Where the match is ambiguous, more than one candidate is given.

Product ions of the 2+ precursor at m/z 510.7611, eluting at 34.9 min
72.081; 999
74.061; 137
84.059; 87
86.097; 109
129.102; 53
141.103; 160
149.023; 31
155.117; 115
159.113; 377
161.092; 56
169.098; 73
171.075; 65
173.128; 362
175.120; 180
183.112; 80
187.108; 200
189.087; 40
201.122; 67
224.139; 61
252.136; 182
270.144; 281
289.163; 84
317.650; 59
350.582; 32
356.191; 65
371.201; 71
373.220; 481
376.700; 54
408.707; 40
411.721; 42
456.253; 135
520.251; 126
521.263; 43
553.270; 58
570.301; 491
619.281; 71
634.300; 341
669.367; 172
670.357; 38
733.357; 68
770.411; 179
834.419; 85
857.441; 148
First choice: VSTVNM[+15.9949]PTR
Chance of being right: 99%
Modified residues: oxidation on M6 | Calculated monoisotopic mass: 1019.5070 Da | Cleavages seen: 6 of 8 | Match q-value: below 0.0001 | Source protein: Riboflavin biosynthesis protein RibBA (ribB, A0A0H2ZMP2) | Location: 208-216 | Protein's organism: Streptococcus pneumoniae | Neutral mass: 1019.508 Da | Order not fixed by the main ion series: V1-S2, P7-T8
Annotation: immonium V at 72.081, immonium T at 74.061, a2 at 159.113, internal ST-28 at 161.092, b2-18 at 169.098, internal ST-18 at 171.075, internal TV-28 at 173.128, y1 at 175.120, internal TV-18 at 183.112, b2 at 187.108, internal ST at 189.087, internal TV at 201.122, b3-18 at 270.144, y5^2 at 317.650, y3-17 at 356.191, y3 at 373.220, y7-18^2 at 408.707, y4 at 520.251, y5-64 at 570.301, y5 at 634.300, y6-64 at 669.367, y6 at 733.357, y7 at 834.419

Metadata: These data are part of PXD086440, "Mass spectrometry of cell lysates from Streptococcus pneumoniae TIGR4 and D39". The study covers Streptococcus pneumoniae TIGR4 and Streptococcus pneumoniae D39. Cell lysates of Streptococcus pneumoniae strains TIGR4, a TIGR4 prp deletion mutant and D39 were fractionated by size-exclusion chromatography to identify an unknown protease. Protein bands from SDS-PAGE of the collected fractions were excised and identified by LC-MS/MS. The protease used was trypsin. Instrument | Q Exactive HF.